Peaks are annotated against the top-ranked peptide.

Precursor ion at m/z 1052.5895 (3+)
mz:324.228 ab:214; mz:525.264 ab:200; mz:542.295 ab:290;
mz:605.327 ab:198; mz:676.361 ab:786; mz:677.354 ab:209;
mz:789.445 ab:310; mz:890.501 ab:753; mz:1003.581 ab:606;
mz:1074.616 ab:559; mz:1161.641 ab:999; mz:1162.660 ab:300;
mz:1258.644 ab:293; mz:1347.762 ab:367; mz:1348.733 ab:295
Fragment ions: 1161.64 y11, 676.36 y6, 890.50 y8, 1003.58 y9, 1074.62 y10, 1347.76 y13, 789.45 y7, 1258.64 b12, 542.30 b6, 324.23 int. PLL, 525.26 b6-NH3, 605.33 y5
First choice: GGISNILEEM[Oxidation]VVQPLLVSVSALTLATETVR (confidence 0.90)
Mods: oxidation on M10
Error: +9.7 ppm
Explained intensity: 87%
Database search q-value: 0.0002
From protein: T-complex protein 1 subunit delta (Cct4, P80315)
Measured neutral mass: 3154.747 Da
Order not shown by the fragments: G1-I6, L7-V12, Q13-V17, S18-V19, T26-R30

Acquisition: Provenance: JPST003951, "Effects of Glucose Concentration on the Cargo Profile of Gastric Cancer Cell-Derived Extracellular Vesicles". Sample: Mus musculus. EVs isolated from conditioned media of GAN-KP cells; proteins analysed by LC-MS/MS on a Q Exactive and searched against SwissProt Mus musculus. Conditions of this sample: strain: GAN-KP gastric cancer cells; material: extracellular vesicles from conditioned medium. For digestion, trypsin was used. Instrument = Q Exactive.